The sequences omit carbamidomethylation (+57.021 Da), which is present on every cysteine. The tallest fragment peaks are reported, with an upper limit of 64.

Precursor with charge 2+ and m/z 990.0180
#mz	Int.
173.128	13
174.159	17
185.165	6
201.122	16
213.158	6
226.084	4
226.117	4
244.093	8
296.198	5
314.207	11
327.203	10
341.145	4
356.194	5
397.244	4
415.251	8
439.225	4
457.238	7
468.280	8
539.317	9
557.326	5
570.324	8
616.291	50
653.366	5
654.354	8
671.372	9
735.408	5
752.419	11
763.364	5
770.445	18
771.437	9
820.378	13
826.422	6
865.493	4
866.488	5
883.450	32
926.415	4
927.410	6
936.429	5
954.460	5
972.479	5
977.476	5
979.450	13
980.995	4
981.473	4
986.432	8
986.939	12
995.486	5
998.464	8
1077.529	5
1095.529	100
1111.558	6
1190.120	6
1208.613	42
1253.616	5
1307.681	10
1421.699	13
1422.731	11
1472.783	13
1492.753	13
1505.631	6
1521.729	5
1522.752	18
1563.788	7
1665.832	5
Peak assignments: 616.291: y5; 826.422: y7 +PL; 883.450: y8 +G; 998.464: y9 +D; 1095.529: y10 +P; 1208.613: y11 +L; 1307.681: y12 +V; 654.354: y12(2+); 1421.699: y13 +N; 1492.753: y14 +A; 1563.788: y15 +A; 201.122: b2 +TV; 314.207: b3 +L; 415.251: b4 +T; 557.326: b6 +AA; 671.372: b7 +N; 770.445: b8 +V; 1077.529: y10-H2O; 296.198: b3-H2O; 397.244: b4-H2O; 468.280: b5-H2O; 539.317: b6-H2O; 653.366: b7-H2O; 752.419: b8-H2O; 866.488: b9-NH3; 173.128: a2; 980.995: precursor-NH3(2+); 185.165: internal VL-CO; 213.158: internal VL; 226.117: internal PQ; 244.093: internal QD; 327.203: internal NVL; 341.145: internal PQD; 356.194: internal AANV
First choice: TVLTAANVLPDGPLPQDEK via the M+1 peak
Probability: 0.90
Chemical formula: C87H144N22O30
Calculated monoisotopic mass: 1977.0419 Da
Matched intensity: 68%
Neutral mass: 1978.021 Da (M+1 peak)
Order not fixed by the main ion series: T1-V2, P13-L14, P15-K19

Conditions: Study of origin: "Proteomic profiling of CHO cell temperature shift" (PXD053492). Sample from Cricetulus griseus. The sample: strain: CHO-K1 (monoclonal antibody producing); material: cells; medium: SFM-II; treatment: temperature shift to 31 °C. Protease: trypsin. The measurements used Orbitrap Eclipse as the mass spectrometer and HCD for fragmentation.